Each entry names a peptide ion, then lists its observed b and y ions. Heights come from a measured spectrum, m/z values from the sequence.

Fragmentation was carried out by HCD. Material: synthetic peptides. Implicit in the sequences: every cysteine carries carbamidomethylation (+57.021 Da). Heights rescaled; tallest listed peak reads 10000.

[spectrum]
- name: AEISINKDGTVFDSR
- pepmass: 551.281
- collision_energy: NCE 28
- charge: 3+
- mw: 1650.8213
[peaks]
(175.119,1753) y(1), (201.087,4626) b(2), (262.151,2659) y(2), (312.161,552) y(5)++, (314.171,551) b(3),
(377.178,918) y(3), (524.246,3706) y(4), (569.778,1796) y(10)++, (623.315,1473) y(5), (626.320,2233) y(11)++,
(628.330,703) b(6), (669.836,10000) y(12)++, (726.378,8257) y(13)++, (781.384,853) y(7), (896.411,1294) y(8)

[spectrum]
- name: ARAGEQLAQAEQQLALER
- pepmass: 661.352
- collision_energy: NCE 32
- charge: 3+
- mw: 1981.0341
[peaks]
(175.119,2917) y(1), (228.146,235) b(2), (299.183,183) b(3), (304.162,2629) y(2), (307.156,2206) b(6)++,
(356.204,745) b(4), (363.698,3545) b(7)++, (399.217,2832) b(8)++, (417.246,3774) y(3), (463.246,1676) b(9)++,
(485.247,2303) b(5), (488.283,7637) y(4), (498.765,2252) b(10)++, (563.286,702) b(11)++, (601.367,6294) y(5),
(613.305,10000) b(6), (627.315,264) b(12)++, (691.345,1514) b(13)++, (726.389,9106) b(7), (729.425,6396) y(6),
(747.887,240) b(14)++, (797.426,9341) b(8), (857.484,7529) y(7), (925.485,4707) b(9), (986.527,6953) y(8),
(996.522,2690) b(10), (1057.564,8403) y(9), (1125.565,2646) b(11), (1185.622,3992) y(10), (1253.623,1038) b(12),
(1256.659,1385) y(11)

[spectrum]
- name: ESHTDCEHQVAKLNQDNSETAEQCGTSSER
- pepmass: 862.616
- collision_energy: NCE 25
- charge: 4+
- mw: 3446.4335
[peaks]
(175.119,698) y(1), (304.162,671) y(2), (354.141,661) b(3), (391.194,1144) y(3), (398.666,1077) y(7)++,
(455.188,582) b(4), (462.696,1660) y(8)++, (478.226,2330) y(4), (527.217,418) y(9)++, (562.707,1132) b(9)++,
(579.273,1523) y(5), (612.241,1225) b(10)++, (613.259,767) y(11)++, (631.611,502) b(16)+++, (636.295,7690) y(6),
(647.759,1119) b(11)++, (669.626,421) b(17)+++, (698.636,497) b(18)+++, (741.650,2279) b(19)+++, (742.329,1108) y(20)+++,
(768.349,558) b(13)++, (775.333,1633) b(20)+++, (775.352,1633) y(21)+++, (778.318,1005) y(14)++, (796.325,10000) y(7),
(799.012,932) b(21)+++, (825.370,944) b(14)++, (842.026,1986) b(22)+++, (863.725,707) y(23)+++, (884.712,1244) b(23)+++,
(889.400,897) b(15)++, (924.384,5918) y(8), (946.913,718) b(16)++, (1003.935,1038) b(17)++, (1047.451,552) b(18)++,
(1053.427,4778) y(9), (1111.972,1969) b(19)++, (1112.990,1098) y(20)++, (1124.464,2361) y(10), (1162.496,1624) b(20)++,
(1198.014,1202) b(21)++, (1225.511,2375) y(11), (1262.536,1296) b(22)++, (1326.565,710) b(23)++, (1354.554,509) y(12)

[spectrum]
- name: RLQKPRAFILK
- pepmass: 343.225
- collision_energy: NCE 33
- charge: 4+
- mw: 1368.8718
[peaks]
(147.113,9614) y(1), (260.197,4104) y(2), (270.192,10000) b(2), (282.185,400) y(7)+++, (312.203,389) b(5)++,
(373.281,457) y(3), (390.254,1512) b(6)++, (398.251,4631) b(3), (422.774,4749) y(7)++, (425.772,2415) b(7)++,
(486.821,610) y(8)++, (499.306,5864) b(8)++, (526.346,1002) b(4), (555.848,943) b(9)++, (844.540,571) y(7)

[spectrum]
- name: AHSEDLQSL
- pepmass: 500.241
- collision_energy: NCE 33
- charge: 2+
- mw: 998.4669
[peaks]
(110.071,875) immonium H, (132.102,5127) y(1), (209.103,5449) b(2), (219.134,8677) y(2), (270.606,318) b(5)++,
(296.135,1293) b(3), (327.148,552) b(6)++, (347.193,161) y(3), (391.177,109) b(7)++, (425.178,1071) b(4),
(434.693,120) b(8)++, (540.205,10000) b(5), (653.289,7524) b(6), (781.348,3062) b(7), (868.380,684) b(8)

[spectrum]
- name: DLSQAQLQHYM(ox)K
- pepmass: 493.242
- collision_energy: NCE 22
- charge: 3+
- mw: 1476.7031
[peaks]
(147.113,135) y(1), (229.118,1713) b(2), (294.148,105) y(2), (316.150,242) b(3), (418.210,77) y(6)++,
(457.212,148) y(3), (482.239,386) y(7)++, (515.246,56) b(5), (517.758,1520) y(8)++, (581.787,887) y(9)++,
(625.303,10000) y(10)++, (666.306,47) b(11)++, (681.845,37) y(11)++, (722.329,167) y(5), (835.413,190) y(6),
(963.472,112) y(7), (1034.509,182) y(8)

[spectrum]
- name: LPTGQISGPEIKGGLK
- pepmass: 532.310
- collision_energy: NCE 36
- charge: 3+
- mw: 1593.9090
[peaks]
(147.113,3884) y(1), (211.144,2783) b(2), (251.671,283) y(5)++, (260.197,767) y(2), (308.213,1350) y(6)++,
(312.192,574) b(3), (317.218,795) y(3), (369.213,1029) b(4), (372.734,59) y(7)++, (374.240,7847) y(4),
(421.261,6919) y(8)++, (449.771,4626) y(9)++, (493.287,5684) y(10)++, (497.272,6328) b(5), (502.335,6846) y(5),
(549.830,2275) y(11)++, (610.356,1005) b(6), (613.859,435) y(12)++, (615.419,4775) y(6), (642.370,3303) y(13)++,
(692.893,3271) y(14)++, (697.388,213) b(7), (741.420,1719) y(15)++, (744.461,2345) y(7), (754.409,1050) b(8),
(841.514,4448) y(8), (898.536,6304) y(9), (980.505,765) b(10), (985.568,10000) y(10), (1093.589,41) b(11),
(1098.652,2842) y(11), (1226.710,67) y(12), (1283.732,494) y(13), (1384.779,198) y(14)

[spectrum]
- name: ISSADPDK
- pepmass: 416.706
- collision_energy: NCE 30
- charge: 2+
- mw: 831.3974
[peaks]
(147.113,1714) y(1), (201.123,1621) b(2), (359.193,10000) y(3), (474.219,903) y(4), (545.257,582) y(5),
(632.289,5273) y(6), (719.321,9448) y(7)

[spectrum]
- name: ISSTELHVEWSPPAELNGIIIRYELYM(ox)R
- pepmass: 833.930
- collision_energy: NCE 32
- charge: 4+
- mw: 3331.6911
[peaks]
(175.119,1826) y(1), (201.123,3445) b(2), (243.112,204) y(3)++, (518.246,646) b(5), (580.300,502) y(8)++,
(591.793,495) b(10)++, (598.302,469) y(4), (631.330,359) b(6), (636.842,535) y(9)++, (656.352,1954) y(16)+++,
(683.836,537) b(12)++, (688.703,10000) y(17)+++, (721.895,2069) y(11)++, (732.362,204) b(13)++, (768.389,2100) b(7),
(778.916,1121) y(12)++, (835.458,2111) y(13)++, (867.457,1713) b(8), (899.980,827) y(14)++, (901.464,778) y(22)+++,
(912.473,410) b(24)+++, (935.498,1262) y(15)++, (984.025,5151) y(16)++, (996.500,1940) b(9), (1032.551,2932) y(17)++,
(1044.866,290) y(26)+++, (1053.534,746) b(27)+++, (1073.876,384) y(27)+++, (1076.067,1081) y(18)++, (1087.560,354) b(20)++,
(1169.107,626) y(19)++, (1182.579,1005) b(10), (1233.628,844) y(20)++, (1269.611,2067) b(11), (1283.162,420) y(21)++